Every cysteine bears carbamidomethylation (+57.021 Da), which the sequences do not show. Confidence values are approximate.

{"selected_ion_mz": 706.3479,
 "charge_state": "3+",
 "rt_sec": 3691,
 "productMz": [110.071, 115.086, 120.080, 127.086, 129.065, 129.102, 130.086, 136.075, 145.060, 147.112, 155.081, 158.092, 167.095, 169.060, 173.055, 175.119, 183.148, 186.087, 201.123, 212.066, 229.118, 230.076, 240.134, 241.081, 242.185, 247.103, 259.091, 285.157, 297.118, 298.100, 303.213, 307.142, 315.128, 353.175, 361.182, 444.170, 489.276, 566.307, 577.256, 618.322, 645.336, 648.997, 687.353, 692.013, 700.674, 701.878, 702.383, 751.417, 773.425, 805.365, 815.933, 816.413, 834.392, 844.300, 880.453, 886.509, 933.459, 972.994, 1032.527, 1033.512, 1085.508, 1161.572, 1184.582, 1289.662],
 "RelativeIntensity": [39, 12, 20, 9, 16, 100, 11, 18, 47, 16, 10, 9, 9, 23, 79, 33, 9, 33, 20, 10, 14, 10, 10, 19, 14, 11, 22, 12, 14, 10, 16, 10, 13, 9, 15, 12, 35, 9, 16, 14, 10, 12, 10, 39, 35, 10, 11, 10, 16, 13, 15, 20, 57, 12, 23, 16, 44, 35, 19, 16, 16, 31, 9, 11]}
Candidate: (carb)-EGQEEVLKEVVESEGERK (prob. 90%)
Modifications: carbamylation on the N-terminus; Molecular formula: C87H145N25O36; Theoretical neutral mass: 2116.0284 Da; Precursor mass error: -3.1 ppm; Share of listed intensity explained: 67%; Backbone bonds with an ion: 16 of 17; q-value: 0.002; Species: Homo sapiens; Precursor neutral mass: 2116.022 Da
Matched peaks:
y_1-H2O 129.10
b_1 173.06
y_7 834.39
a_1 145.06
y_8 933.46
y_4 489.28
y_17++ 972.99
prec-NH3+++ 700.67
internal-GQ 186.09
y_10 1161.57
y_15++ 880.45
internal-EE 259.09
internal-EV-CO 201.12
internal-EE-H2O 241.08
y_9 1032.53
y_1 147.11
y_2 303.21
b_9 1085.51
y_14++ 815.93
internal-GQE-H2O 297.12
internal-LK 242.19
internal-EV 229.12
y_5 618.32
internal-GQE 315.13
internal-GQEE 444.17
y_17+++ 649.00
y_11 1289.66
y_12++ 13C 702.38
y_1-NH3 130.09
b_2 230.08
y_11++ 645.34
y_13++ 751.42
b_2-H2O 212.07
y_12++ 701.88
internal-GQ-CO 158.09
y_6++ 353.18
b_10 1184.58

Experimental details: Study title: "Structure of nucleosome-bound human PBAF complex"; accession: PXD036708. The sample was obtained from Homo sapiens. Proteolytic enzyme: trypsin. Recorded with HCD fragmentation (instrument: Q Exactive).